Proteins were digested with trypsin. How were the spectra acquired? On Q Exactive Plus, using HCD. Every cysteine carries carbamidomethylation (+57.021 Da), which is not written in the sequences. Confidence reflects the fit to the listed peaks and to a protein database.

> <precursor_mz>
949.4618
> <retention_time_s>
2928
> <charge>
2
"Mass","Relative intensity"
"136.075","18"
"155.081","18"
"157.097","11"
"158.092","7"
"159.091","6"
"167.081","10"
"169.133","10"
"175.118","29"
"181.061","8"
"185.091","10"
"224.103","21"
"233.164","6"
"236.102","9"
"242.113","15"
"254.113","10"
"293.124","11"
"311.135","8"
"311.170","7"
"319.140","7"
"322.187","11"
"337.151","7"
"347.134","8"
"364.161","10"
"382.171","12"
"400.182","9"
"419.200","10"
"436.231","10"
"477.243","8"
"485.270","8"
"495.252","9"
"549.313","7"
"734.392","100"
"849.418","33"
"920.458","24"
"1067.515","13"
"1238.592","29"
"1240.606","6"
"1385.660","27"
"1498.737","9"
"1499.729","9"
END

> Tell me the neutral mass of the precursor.
The value is 1896.909 Da, the product of (m/z − 1.00728) and 2.

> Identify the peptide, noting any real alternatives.
GPSSALFGNFAN[Deamidated]GGAINFR (confidence 99%)

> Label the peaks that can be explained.
175.118 y1, 322.187 y2, 436.231 y3, 549.313 y4, 734.392 y7, 849.418 y8, 920.458 y9, 1067.515 y10, 1238.592 y12, 1385.660 y13, 1498.737 y14, 155.081 b2, 242.113 b3, 400.182 b5, 158.092 y1-NH3, 419.200 y3-NH3, 224.103 b3-H2O, 311.135 b4-H2O, 382.171 b5-H2O, 495.252 b6-H2O, 157.097 int. PS-CO, 167.081 int. PS-H2O, 185.091 int. PS, 319.140 int. FGN, 1499.729 y14+i